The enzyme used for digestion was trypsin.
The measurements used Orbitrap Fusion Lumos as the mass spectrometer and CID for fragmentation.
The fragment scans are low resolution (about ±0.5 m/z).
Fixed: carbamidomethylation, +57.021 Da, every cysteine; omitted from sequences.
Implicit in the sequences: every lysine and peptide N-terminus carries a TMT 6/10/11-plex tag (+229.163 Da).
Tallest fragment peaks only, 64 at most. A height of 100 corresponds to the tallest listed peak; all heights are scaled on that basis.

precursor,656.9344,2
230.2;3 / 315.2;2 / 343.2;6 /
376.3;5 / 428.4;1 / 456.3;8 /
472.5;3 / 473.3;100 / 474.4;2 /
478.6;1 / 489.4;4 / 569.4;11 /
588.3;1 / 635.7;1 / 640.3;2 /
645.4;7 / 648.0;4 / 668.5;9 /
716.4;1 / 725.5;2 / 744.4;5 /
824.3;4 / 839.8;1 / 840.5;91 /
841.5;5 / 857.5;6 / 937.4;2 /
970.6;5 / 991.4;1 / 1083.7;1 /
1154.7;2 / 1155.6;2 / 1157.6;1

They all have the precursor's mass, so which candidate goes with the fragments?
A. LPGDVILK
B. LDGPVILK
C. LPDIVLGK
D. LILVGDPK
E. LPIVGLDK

Answer: D

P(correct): 99%
Peak identities:
ion	m/z
y2	473.3
b6	840.5
b3	569.4
b4	668.5
b2	456.3
y4	645.4
y6	857.5
b1	343.2
y1	376.3
b6 isotope	841.5
y5	744.4
y7	970.6
precursor-H2O²⁺	648.0
b5	725.5
y2 isotope	474.4
a1	315.2
a2	428.4
y3	588.3